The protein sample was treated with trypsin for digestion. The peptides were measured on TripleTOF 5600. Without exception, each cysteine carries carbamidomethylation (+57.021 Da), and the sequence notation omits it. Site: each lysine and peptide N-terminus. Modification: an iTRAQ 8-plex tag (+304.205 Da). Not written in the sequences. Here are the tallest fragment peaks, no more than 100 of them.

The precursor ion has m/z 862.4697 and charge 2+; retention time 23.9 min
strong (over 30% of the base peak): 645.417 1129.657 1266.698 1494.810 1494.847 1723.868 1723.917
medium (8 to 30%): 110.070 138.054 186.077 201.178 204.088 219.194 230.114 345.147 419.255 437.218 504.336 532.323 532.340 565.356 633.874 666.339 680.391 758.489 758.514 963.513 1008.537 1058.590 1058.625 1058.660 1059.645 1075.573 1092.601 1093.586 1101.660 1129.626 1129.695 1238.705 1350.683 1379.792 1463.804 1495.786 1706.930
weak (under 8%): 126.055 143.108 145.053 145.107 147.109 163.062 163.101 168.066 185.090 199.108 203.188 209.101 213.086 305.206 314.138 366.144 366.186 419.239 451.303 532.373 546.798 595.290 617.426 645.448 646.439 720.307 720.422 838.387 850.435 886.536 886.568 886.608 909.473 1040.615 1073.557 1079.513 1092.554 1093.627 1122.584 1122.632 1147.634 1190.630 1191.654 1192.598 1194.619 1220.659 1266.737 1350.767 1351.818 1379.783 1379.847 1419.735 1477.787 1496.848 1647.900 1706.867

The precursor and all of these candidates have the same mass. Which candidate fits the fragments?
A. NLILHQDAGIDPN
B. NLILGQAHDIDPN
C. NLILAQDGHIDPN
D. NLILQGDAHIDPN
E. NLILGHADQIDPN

NLILQGDAHIDPN (D). Matched b and y ions by option: 11 for A, 11 for B, 13 for C, 15 for D and 11 for E.

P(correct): 99%
Labelled peaks: b11+ = 1494.810, b8+ = 1129.657, b9+ = 1266.698, b3+ = 645.417, immonium H = 110.070, b7+ = 1058.625, y2+ = 230.114, b2+ = 532.340, b1+ = 419.255, b10+ = 1379.792, b4+ = 758.514, internal DAHI = 437.218, y3+ = 345.147, a2+ = 504.336, a8+ = 1101.660, b5+ = 886.568, y2-NH3+ = 213.086, y11+ = 1192.598, y10+ = 1079.513, a3+ = 617.426, y5+ = 595.290, b7-H2O+ = 1040.615, b11-NH3+ = 1477.787